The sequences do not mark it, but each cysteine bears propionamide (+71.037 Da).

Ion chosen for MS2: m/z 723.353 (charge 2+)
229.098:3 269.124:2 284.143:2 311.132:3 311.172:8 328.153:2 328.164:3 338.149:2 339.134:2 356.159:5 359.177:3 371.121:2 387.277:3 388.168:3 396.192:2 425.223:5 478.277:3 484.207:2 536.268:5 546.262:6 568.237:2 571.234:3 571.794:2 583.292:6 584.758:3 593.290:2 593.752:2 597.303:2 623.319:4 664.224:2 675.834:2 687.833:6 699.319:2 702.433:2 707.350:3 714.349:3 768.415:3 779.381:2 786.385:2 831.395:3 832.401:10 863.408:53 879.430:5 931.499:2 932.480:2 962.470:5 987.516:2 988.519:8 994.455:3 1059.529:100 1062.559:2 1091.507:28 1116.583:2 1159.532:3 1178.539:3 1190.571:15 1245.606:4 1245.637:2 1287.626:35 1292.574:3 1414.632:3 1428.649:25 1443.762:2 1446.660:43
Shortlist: {"ASPMPVPTESSSQK": "99%"}
Molecular formula: C60H100N16O23S; Theoretical neutral mass: 1444.6868 Da; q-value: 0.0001; Taxon: Homo sapiens
Fragment assignments: y5 536.268; y8 863.408; y9 962.470; y10 1059.529; y11 1190.571; y12 1287.626; y13^2 687.833; b6 583.292; prec-18^2 714.349; int PM 229.098; int PTE 328.153; int PMPV 425.223; int PMPVPT 623.319

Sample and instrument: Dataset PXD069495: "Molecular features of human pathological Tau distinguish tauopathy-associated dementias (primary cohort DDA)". Sampled organism(s): Homo sapiens. Sample conditions: material: cerebral cortex; clinical group: chronic traumatic encephalopathy; extract: sarkosyl-insoluble fraction. Cleavage enzyme: trypsin. MS used: timsTOF Pro.